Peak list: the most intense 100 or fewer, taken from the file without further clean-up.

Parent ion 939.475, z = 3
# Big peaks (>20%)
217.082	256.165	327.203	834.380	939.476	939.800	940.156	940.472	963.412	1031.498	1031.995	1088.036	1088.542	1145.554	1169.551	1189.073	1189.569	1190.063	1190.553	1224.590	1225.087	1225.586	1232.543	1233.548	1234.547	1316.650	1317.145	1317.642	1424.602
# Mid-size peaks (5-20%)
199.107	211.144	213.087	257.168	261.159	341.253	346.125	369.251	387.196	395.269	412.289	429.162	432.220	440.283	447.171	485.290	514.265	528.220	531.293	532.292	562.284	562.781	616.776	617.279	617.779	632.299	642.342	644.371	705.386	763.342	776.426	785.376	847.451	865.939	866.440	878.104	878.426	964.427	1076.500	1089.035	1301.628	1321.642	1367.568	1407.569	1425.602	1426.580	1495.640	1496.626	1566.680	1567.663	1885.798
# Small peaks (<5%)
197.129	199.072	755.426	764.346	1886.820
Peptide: LAALASDISEDRLQEKIEAMAEQER
Assignment confidence: 99%
Molecular formula: C117H198N34O44S; Explained intensity: 62%; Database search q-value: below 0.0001; Organism: Mus musculus; Neutral mass: 2815.403 Da; Order not shown by the fragments: L1-A2, S9-D11, R12-K16, A21-E22, Q23-E24
Ions assigned: 199.072 internal SE-H2O, 217.082 internal SE, 256.165 b3+, 257.168 b3+ 13C, 327.203 internal AALA, 341.253 a4+, 369.251 b4+, 412.289 a5+, 432.220 y3+, 440.283 b5+, 514.265 internal EDRL, 632.299 y5+, 642.342 b7+, 755.426 b8+, 763.342 y6+, 764.346 y6+ 13C, 834.380 y7+, 865.939 y14++, 866.440 y14++ 13C, 878.104 y23+++, 939.476 parent+++, 963.412 y8+, 1031.498 y17++, 1031.995 y17++ 13C, 1076.500 y9+, 1088.036 y18++, 1088.542 y18++ 13C, 1089.035 y18++ 13C2, 1145.554 y19++, 1189.073 y20++, 1189.569 y20++ 13C, 1190.063 y20++ 13C2, 1224.590 y21++, 1225.087 y21++ 13C, 1225.586 y21++ 13C2, 1316.650 y23++, 1317.145 y23++ 13C, 1317.642 y23++ 13C2, 1321.642 b24++

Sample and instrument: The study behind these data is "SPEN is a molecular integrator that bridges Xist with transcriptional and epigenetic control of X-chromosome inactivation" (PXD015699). Organism of origin: Mus musculus. The study asks how the Xist-binding protein SPEN mediates gene silencing during X-chromosome loss of activity in mouse embryos and embryonic stem cells. Proteomics after GFP-trap pull-down from nuclear extracts was used to identify protein partners of SPEN's SPOC domain. Proteins were subjected to digestion with trypsin. Note that the data were acquired on Q Exactive HF-X with HCD fragmentation.